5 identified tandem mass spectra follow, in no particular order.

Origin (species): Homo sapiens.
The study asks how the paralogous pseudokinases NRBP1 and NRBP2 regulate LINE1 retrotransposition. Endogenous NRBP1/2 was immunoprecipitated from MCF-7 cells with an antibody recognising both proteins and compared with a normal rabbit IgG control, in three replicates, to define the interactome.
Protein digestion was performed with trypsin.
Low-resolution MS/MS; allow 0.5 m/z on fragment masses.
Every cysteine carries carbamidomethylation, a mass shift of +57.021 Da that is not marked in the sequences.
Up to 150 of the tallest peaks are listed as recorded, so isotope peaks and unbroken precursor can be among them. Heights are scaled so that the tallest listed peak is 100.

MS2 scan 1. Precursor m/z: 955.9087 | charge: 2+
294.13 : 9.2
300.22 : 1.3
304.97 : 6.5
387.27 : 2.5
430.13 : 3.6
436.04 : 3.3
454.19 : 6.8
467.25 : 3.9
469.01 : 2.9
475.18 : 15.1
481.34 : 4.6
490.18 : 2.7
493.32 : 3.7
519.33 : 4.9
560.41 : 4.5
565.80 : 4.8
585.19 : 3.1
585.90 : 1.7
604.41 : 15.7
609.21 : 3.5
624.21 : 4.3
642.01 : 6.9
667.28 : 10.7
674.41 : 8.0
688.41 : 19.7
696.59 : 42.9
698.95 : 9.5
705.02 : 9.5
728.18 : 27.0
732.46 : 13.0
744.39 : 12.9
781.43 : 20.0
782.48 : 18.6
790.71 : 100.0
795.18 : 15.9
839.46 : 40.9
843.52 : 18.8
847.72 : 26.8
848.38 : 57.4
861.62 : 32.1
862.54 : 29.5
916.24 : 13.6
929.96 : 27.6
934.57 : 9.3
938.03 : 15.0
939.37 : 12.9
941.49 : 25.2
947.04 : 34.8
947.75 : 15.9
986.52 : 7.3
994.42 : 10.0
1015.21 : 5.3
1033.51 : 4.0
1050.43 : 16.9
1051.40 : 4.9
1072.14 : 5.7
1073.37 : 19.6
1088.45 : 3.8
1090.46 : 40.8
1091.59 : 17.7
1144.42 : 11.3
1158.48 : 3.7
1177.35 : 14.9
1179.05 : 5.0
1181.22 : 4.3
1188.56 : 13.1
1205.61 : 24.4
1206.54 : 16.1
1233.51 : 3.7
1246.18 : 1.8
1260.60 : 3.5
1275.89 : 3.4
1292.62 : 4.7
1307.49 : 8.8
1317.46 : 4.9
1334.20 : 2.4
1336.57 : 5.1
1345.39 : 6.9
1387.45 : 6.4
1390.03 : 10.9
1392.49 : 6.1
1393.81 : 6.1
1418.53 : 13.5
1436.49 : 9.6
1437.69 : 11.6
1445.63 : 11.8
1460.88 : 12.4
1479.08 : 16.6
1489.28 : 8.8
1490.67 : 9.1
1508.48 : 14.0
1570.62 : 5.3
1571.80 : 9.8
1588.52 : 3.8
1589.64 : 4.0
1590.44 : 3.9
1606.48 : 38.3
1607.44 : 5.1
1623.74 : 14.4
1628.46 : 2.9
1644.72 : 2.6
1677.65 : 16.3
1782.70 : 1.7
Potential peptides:
#1 TDDTSGEDNDEKEAVASK: 0.99
Mods: none; Protein match: Nuclear receptor corepressor 2 (NCOR2, Q9Y618); Species: Homo sapiens
Marked peaks: 387.27 y4-17, 475.18 y5, 604.41 y6, 688.41 b7-18, 696.59 y13^2, 732.46 y7, 790.71 y15^2, 839.46 b16^2, 843.52 y8-18, 861.62 y8, 947.04 p-18^2, 947.75 p-17^2, 1033.51 b10-17, 1050.43 b10, 1051.40 b10 iso1, 1090.46 y10, 1091.59 y10 iso1, 1188.56 y11-17, 1205.61 y11, 1206.54 y11 iso1, 1307.49 b12, 1418.53 b13-18, 1436.49 b13, 1490.67 b14-17, 1588.52 b15-18, 1606.48 b15, 1607.44 b15 iso1, 1677.65 b16

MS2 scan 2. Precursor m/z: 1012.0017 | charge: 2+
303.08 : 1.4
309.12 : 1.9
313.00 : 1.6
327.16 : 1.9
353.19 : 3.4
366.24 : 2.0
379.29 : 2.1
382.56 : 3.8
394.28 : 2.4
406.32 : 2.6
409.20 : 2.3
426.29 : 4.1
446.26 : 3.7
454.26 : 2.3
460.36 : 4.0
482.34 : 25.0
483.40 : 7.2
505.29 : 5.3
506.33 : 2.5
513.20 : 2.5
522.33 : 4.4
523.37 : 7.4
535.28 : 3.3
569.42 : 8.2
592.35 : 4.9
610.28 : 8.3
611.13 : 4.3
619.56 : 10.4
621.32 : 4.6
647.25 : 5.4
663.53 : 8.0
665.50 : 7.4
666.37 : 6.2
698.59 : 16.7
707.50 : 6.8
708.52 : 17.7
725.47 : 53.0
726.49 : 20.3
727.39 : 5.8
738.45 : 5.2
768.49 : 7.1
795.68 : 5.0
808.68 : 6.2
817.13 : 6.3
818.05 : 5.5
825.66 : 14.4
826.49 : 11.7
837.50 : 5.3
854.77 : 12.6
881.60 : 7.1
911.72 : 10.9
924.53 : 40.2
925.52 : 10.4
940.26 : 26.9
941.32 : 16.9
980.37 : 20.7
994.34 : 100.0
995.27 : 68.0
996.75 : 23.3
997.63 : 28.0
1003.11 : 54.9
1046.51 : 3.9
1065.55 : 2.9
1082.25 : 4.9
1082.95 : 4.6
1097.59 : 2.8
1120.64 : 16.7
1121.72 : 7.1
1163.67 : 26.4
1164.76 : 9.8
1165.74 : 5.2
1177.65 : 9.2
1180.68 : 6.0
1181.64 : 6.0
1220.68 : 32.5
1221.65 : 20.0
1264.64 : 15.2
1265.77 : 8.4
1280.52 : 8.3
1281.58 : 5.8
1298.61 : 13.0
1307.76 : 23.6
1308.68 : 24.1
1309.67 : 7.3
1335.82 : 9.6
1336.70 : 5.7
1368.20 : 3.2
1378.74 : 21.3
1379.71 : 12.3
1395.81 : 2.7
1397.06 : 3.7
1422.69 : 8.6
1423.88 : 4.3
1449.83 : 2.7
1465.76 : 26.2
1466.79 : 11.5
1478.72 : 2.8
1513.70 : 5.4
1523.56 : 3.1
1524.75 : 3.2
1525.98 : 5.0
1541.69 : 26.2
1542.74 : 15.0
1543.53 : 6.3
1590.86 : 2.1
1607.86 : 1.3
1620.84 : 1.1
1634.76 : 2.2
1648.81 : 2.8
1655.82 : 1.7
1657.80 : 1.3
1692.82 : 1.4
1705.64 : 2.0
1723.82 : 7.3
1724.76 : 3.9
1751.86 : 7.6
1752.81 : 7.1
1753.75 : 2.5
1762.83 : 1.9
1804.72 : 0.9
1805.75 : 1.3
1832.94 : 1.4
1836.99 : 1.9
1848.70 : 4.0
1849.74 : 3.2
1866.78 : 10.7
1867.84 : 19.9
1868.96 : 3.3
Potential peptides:
#1 GSGGGGPASASGPAASESRPLPR: 0.99
Mods: none; Protein match: TAF6-like RNA polymerase II p300/CBP-associated factor-associated factor 65 kDa subunit 6L (TAF6L, Q9Y6J9); Species: Homo sapiens
Marked peaks: 482.34 y4, 483.40 y4 iso1, 513.20 a8, 523.37 b8-18, 610.28 b9-18, 611.13 b9-18 iso1, 619.56 y12^2, 621.32 y5-17, 698.59 y14^2, 707.50 y6-18, 725.47 y6, 726.49 y6 iso1, 837.50 y7-17, 854.77 y18^2, 911.72 y20^2, 940.26 b13 or y21^2, 1003.11 p-18^2, 1065.55 y10-18, 1163.67 y11-17, 1164.76 y11-17 iso1, 1180.68 y11, 1220.68 y12-17, 1221.65 y12-17 iso1, 1280.52 b17-18, 1281.58 b17-18 iso1, 1298.61 b17, 1378.74 y14-17, 1379.71 y14-17 iso1, 1395.81 y14, 1465.76 y15-17, 1466.79 y15-17 iso1, 1513.70 a19, 1524.75 b19-17, 1541.69 b19, 1542.74 b19 iso1, 1723.82 a21, 1751.86 b21, 1752.81 b21 iso1

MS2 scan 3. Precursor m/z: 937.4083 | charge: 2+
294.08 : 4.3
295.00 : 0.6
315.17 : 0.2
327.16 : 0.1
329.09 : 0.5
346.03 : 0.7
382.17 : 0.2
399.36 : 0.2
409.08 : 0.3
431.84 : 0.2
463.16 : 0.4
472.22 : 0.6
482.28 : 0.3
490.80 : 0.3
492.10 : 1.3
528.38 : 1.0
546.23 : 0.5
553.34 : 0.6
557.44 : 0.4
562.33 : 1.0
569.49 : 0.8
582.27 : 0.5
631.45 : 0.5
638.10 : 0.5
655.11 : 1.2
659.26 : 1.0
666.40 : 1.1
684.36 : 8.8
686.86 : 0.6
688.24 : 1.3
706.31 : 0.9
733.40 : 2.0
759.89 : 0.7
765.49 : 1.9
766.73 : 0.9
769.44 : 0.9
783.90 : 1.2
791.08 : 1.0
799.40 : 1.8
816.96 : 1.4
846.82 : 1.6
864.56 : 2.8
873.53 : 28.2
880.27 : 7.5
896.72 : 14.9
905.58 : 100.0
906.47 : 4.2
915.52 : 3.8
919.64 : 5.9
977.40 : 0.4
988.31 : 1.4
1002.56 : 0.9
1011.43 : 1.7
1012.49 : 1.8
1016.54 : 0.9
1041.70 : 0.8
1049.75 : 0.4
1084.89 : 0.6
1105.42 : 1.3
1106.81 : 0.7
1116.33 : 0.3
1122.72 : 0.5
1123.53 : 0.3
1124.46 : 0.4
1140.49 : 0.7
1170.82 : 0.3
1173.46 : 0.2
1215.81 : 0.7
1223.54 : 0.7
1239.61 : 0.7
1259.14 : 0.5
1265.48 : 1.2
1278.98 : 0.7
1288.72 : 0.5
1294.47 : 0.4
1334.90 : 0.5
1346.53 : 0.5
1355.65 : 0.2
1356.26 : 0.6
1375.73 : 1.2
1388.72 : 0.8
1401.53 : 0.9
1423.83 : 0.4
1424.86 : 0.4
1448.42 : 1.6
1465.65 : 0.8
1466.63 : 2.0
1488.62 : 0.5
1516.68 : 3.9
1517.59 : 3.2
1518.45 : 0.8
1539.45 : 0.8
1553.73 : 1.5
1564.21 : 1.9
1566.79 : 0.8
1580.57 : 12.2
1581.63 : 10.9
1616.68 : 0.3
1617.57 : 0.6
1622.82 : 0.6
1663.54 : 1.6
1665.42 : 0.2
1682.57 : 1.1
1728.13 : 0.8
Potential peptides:
#1 TRELSM[Oxidation]ENQCSLDM[Oxidation]K: 0.90
Mods: oxidation on M6 and oxidation on M14; Protein match: Roquin-1 (RC3H1, Q5TC82); Species: Homo sapiens
Marked peaks: 294.08 y2, 733.40 b12^2, 864.56 b14^2, 880.27 y7-17, 1580.57 b13, 1581.63 b13 iso1

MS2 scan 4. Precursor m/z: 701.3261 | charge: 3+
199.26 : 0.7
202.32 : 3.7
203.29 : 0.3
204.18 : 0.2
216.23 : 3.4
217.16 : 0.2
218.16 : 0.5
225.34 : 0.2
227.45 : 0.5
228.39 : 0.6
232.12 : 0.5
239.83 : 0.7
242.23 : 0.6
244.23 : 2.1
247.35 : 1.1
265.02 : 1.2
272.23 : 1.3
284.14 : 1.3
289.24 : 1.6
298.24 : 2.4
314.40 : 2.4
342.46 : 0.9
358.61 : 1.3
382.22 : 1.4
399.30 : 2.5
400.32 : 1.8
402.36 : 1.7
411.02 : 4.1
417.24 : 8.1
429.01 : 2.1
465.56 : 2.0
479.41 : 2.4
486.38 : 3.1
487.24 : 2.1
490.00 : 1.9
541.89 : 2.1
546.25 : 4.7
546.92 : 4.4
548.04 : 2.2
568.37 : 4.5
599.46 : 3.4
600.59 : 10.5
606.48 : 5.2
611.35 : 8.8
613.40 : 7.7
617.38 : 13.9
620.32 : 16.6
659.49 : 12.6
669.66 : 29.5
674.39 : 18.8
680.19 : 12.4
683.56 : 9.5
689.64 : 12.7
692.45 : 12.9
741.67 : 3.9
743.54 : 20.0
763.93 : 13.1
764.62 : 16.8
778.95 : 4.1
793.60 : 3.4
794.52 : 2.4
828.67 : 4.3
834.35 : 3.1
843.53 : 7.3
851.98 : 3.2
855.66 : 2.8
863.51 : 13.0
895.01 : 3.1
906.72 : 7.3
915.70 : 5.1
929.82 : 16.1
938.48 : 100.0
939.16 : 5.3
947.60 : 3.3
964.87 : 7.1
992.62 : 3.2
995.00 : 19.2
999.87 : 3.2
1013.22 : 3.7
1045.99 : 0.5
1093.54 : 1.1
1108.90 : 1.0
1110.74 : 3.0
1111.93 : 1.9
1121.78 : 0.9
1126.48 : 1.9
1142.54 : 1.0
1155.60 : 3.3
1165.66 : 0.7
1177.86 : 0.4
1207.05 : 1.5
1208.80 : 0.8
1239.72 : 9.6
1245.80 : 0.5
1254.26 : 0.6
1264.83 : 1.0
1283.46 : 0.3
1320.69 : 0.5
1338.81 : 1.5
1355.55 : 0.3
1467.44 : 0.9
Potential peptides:
#1 ILSDM[Oxidation]RSQYEVM[Oxidation]AEQNR: 0.99
Mods: oxidation on M5 and oxidation on M12; Protein match: Keratin, type I cytoskeletal 19 (KRT19, P08727); Species: Homo sapiens
Marked peaks: 314.40 b3, 399.30 y3-18, 417.24 y3, 546.25 y4, 546.92 b9-18^2, 599.46 y5-18, 611.35 b10-18^2, 617.38 y5, 620.32 b10^2, 669.66 b11^2, 743.54 b12^2, 763.93 y12^2, 778.95 b13^2, 843.53 b14^2, 863.51 y7, 895.01 y14^2, 929.82 y15-18^2 or y15-17^2, 938.48 y15^2, 947.60 b8, 992.62 y8, 995.00 y16^2, 1110.74 b9, 1111.93 b9 iso1, 1155.60 y9, 1239.72 b10

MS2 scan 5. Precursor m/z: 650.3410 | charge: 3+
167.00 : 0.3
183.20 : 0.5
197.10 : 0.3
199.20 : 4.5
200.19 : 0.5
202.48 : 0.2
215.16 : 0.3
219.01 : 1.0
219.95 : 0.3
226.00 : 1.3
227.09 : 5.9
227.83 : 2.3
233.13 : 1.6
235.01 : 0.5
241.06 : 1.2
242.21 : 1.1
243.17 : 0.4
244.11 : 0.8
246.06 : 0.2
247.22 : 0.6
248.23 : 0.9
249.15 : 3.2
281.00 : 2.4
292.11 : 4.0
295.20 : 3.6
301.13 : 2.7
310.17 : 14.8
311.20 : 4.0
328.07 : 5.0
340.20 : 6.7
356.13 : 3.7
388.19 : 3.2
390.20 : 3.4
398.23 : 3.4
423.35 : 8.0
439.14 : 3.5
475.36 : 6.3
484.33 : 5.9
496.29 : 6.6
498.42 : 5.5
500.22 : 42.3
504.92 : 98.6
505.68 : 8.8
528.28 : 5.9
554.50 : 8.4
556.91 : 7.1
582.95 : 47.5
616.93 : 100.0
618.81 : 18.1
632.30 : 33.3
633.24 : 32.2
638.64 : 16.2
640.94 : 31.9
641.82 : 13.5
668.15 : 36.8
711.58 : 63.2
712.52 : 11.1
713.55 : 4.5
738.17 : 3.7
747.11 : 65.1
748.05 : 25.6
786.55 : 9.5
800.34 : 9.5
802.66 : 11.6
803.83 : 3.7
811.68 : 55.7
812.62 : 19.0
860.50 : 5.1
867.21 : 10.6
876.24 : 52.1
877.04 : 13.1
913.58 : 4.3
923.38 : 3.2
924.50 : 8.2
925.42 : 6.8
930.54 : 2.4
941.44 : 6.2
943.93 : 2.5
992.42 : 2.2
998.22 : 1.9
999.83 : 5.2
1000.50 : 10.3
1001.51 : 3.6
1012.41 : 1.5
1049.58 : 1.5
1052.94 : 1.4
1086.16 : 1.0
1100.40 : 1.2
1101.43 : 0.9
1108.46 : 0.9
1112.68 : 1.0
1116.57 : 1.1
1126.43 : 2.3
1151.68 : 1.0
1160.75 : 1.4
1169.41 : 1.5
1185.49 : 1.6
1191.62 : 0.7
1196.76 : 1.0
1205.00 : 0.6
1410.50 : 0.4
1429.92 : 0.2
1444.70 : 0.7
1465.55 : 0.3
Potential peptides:
#1 TPEEASGLGVPPRPPTSTR: 0.99
Mods: none; Protein match: Protein capicua homolog (CIC, Q96RK0); Species: Homo sapiens
Marked peaks: 199.20 b2, 310.17 b3-18, 328.07 b3, 439.14 b4-18, 498.42 y15^3, 500.22 a5, 504.92 y9^2, 528.28 b5, 554.50 y10^2, 582.95 y11^2, 616.93 y18^3, 668.15 y13^2, 711.58 y14^2, 747.11 y15^2, 802.66 y16-18^2, 811.68 y16^2, 867.21 y17-18^2, 876.24 y17^2, 923.38 b10-18, 924.50 y18^2, 941.44 b10